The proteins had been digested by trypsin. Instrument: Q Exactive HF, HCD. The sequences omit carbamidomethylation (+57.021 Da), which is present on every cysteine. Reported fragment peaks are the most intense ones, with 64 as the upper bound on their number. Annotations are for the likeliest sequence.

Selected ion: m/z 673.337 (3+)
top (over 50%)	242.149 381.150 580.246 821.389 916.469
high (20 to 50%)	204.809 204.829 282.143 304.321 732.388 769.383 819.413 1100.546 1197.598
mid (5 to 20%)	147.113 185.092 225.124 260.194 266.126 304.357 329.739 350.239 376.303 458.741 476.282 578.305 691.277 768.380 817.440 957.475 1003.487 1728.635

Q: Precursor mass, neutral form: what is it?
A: 2016.989 Da = 3 × (m/z − 1.00728).

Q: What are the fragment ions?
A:
147.113	y1
185.092	internal-PS
225.124	b2-NH3
242.149	b2
260.194	y2
266.126	internal-QH
282.143	internal-PPS
381.150	internal-HQD
458.741	y8++
578.305	b5
732.388	y6
819.413	y7
821.389	b7
916.469	y8
1003.487	y9
1100.546	y10
1197.598	y11

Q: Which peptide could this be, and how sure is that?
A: LQAQHQDPPSPSQEQSIK, very strong

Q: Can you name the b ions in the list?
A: b2, b5 and b7.